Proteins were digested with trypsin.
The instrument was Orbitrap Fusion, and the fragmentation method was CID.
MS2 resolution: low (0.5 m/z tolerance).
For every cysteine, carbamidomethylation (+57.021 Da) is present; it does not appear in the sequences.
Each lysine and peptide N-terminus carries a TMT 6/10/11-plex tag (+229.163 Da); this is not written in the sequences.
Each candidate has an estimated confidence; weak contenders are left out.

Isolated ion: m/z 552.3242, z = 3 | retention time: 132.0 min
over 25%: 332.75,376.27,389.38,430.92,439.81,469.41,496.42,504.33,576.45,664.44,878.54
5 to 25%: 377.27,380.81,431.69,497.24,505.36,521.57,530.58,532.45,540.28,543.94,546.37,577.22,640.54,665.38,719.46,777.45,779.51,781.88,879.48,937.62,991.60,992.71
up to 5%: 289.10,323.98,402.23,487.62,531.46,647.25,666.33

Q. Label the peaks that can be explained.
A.
y1 +K	376.27
y2 +Q	504.33
y3 +C	664.44
y3++	332.75
y4 +L	777.45
y4++	389.38
y7++ +TTV	540.28
b5	779.51
b6 +V	878.54
b6++	439.81
b7 +L	991.60
b7++	496.42
b8++ +C	576.45
b9++ +Q	640.54
y3-NH3	647.25
b6-H2O++	430.92
p-H2O+++	546.37
y1 isotope	377.27
y2 isotope	505.36
y3 isotope	665.38
b6 isotope	879.48
b7 isotope	992.71

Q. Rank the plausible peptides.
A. IFSTTVLCQK (99%)